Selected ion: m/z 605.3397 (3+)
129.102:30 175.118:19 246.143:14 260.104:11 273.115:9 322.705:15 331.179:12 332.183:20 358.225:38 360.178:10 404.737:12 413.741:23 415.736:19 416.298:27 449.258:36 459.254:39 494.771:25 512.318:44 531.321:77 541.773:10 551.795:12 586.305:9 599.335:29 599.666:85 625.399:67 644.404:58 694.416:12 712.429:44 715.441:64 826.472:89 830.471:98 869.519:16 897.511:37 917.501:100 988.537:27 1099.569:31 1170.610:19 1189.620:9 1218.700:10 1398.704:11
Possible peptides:
  LRELISNASDALDKIR | confident
Mods: none
Chemical formula: C77H136N24O26
Calculated mass: 1813.0058 Da
Mass error: -4.7 ppm
Matched intensity: 91%
Bond coverage: 11 of 15
Precursor neutral mass: 1812.997 Da
Stretches of unproven order: L1-L4, K14-I15
Peak identities:
129.102 30 none
175.118 19 y1
246.143 14 none
260.104 11 none
273.115 9 none
322.705 15 y5(2+)
331.179 12 none
332.183 20 none
358.225 38 y6(2+)
360.178 10 none
404.737 12 b7-H2O(2+)
413.741 23 b7(2+)
415.736 19 y7(2+)
416.298 27 y3
449.258 36 b8(2+)
459.254 39 y8(2+)
494.771 25 y9(2+)
512.318 44 b4
531.321 77 y4
541.773 10 b10-NH3(2+)
551.795 12 y10(2+)
586.305 9 y11-H2O(2+)
599.335 29 precursor-H2O(3+)
599.666 85 precursor-NH3(3+)
625.399 67 b5
644.404 58 y5
694.416 12 b6-H2O
712.429 44 b6
715.441 64 y6
826.472 89 b7
830.471 98 y7
869.519 16 a8
897.511 37 b8
917.501 100 y8
988.537 27 y9
1099.569 31 b10
1170.610 19 b11
1189.620 9 y11
1218.700 10 none
1398.704 11 b13

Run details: The sample under study is from Homo sapiens. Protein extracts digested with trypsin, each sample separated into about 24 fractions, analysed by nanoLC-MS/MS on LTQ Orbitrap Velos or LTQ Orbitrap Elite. Method used for fragmentation: HCD.